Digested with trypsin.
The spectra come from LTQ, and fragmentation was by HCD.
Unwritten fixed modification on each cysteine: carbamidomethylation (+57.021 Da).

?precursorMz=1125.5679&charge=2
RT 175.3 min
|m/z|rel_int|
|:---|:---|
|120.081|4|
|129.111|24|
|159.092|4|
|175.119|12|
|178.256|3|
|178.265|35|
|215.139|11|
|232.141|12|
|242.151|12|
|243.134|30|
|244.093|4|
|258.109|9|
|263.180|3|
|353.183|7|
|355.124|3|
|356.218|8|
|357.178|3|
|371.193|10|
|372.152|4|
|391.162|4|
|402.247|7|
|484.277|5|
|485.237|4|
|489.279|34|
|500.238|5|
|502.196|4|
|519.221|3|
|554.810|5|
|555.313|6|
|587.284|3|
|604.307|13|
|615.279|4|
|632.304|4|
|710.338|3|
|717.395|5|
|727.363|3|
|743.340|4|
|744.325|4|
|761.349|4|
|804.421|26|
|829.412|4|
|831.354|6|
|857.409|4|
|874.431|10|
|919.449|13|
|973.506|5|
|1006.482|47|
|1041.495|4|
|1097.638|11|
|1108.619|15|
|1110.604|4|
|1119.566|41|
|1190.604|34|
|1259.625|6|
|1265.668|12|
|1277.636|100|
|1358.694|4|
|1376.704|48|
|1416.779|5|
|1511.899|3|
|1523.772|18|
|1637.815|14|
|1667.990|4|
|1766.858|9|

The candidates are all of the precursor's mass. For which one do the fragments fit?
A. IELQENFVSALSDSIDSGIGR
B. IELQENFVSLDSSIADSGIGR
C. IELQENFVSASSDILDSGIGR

Option A: IELQENFVSALSDSIDSGIGR. Matched b and y ions: 22 for A, 17 for B and 19 for C.

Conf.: very strong
Annotation: 120.081: imm. F | 175.119: y1 | 215.139: a2 | 232.141: y2 | 242.151: internal-LQ | 243.134: b2 | 244.093: internal-EN | 258.109: internal-QE | 353.183: internal-ELQ-H2O | 356.218: b3 | 371.193: internal-ELQ | 372.152: internal-QEN | 391.162: internal-ENF | 402.247: y4 | 484.277: b4 | 485.237: internal-LQEN | 489.279: y5 | 500.238: internal-ELQE | 519.221: internal-QENF | 587.284: y6-NH3 | 604.307: y6 | 710.338: b6-NH3 | 717.395: y7 | 727.363: b6 | 804.421: y8 | 857.409: b7-NH3 | 874.431: b7 | 919.449: y9 | 973.506: b8 | 1006.482: y10 | 1119.566: y11 | 1190.604: y12 | 1259.625: y13-H2O | 1277.636: y13 | 1358.694: y14-H2O | 1376.704: y14 | 1523.772: y15 | 1637.815: y16 | 1766.858: y17